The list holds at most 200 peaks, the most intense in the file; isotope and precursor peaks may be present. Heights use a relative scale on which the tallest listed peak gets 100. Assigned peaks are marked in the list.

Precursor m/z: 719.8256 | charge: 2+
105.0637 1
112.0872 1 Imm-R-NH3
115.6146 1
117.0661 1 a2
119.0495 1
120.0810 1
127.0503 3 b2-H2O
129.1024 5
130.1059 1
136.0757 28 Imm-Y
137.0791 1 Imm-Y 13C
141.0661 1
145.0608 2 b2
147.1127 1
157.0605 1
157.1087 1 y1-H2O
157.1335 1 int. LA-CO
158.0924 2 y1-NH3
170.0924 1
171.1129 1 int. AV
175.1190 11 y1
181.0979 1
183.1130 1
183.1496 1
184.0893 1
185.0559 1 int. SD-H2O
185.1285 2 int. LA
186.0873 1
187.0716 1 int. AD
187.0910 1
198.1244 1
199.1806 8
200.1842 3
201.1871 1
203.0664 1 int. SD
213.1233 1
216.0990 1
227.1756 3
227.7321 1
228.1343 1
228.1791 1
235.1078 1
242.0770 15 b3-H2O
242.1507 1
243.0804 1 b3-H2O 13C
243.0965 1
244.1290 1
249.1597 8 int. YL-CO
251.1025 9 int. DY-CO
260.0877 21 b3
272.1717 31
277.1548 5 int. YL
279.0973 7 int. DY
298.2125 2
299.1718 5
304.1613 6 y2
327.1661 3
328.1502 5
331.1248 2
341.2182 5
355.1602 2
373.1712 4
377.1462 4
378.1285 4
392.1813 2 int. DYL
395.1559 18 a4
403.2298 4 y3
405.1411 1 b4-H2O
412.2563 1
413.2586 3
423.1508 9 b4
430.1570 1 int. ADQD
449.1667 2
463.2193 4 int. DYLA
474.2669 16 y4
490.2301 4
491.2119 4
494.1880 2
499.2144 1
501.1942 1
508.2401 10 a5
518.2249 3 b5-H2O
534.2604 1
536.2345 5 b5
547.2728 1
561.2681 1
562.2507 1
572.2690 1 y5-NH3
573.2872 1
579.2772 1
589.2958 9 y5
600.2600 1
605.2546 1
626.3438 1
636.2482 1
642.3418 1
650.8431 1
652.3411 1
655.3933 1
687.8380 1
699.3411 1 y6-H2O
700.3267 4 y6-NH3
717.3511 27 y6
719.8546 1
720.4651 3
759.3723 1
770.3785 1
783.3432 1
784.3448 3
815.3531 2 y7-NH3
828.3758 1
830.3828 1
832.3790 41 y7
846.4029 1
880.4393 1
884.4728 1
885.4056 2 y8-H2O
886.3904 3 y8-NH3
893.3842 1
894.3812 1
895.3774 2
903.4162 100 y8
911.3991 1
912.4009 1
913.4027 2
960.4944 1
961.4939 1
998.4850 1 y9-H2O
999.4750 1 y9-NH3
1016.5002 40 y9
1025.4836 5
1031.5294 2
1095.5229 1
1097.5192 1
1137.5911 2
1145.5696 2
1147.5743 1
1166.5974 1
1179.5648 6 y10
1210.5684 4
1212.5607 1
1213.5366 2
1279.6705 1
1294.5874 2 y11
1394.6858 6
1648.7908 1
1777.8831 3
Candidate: GSDYLADQDAVER
Match probability: 99%
Other contenders: none
Modifications: none | Calculated mass: 1437.6372 Da | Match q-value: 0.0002 | Protein match: Fumarate reductase flavoprotein subunit (frdA, A0A2K5AQ17) | Residues: 85-97 | Precursor neutral mass: 1437.637 Da | Residues the ladder does not order: G1-S2

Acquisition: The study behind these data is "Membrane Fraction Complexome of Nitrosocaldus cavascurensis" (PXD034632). Sample species: Candidatus Nitrosocaldus cavascurensis. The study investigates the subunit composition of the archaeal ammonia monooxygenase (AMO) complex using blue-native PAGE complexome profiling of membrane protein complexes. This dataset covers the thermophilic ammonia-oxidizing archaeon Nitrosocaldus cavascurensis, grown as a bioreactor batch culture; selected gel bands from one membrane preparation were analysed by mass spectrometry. Experimental condition: material: cell membrane fraction; medium: freshwater medium with 1 mM ammonium chloride and 1 mM pyruvate; setting: bioreactor batch culture at 68 °C, pH 7.0; extract: n-dodecyl-beta-D-maltoside solubilized membrane proteins, blue-native PAGE gel bands. Proteins were cut into peptides with trypsin. The spectra were recorded on Q Exactive HF. The peak lists were processed by MaxQuant, which moves fragments of known charge to their 1+ m/z.